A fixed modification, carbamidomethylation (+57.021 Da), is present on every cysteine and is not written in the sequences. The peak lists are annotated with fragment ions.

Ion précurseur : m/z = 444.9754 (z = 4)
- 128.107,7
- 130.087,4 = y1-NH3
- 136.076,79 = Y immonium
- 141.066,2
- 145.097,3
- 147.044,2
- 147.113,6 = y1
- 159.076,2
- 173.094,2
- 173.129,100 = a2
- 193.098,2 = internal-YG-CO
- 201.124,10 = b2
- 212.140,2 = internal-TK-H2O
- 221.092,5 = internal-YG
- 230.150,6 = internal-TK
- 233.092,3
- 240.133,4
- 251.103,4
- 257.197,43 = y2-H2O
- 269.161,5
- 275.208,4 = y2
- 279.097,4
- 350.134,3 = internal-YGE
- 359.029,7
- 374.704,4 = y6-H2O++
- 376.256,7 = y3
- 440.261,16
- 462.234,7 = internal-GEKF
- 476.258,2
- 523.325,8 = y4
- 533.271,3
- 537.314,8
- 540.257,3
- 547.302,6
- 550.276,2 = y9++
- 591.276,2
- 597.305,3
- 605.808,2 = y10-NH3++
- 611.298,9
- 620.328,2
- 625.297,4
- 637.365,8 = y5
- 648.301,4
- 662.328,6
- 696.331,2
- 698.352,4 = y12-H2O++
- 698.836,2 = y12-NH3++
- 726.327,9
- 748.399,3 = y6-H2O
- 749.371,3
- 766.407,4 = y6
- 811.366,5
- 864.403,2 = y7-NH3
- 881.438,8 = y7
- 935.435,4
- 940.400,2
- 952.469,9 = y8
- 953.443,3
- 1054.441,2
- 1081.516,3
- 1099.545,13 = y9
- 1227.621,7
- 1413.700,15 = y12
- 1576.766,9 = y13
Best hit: SIYGEKFADENFTKK
How sure: very strong
PTMs: none | Precursor error: -0.3 ppm | Matched intensity: 71% | Bond coverage: 11 of 14 | Protein: Peptidyl-prolyl cis-trans isomerase (SMACR_01404, A0A8S8ZUD7) | Precursor neutral mass: 1775.872 Da | Stretches of unproven order: S1-I2, G4-K6

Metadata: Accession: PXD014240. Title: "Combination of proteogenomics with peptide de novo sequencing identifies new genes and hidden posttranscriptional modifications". Organism(s): Sordaria macrospora. Experimental condition: strain: R19027 (wild type); genotype: wild type; genome: PRJNA391581; material: mycelium; time: 7 days; medium: BMM liquid medium; method: trypsin digestion, pH 8. Protein cleavage by trypsin.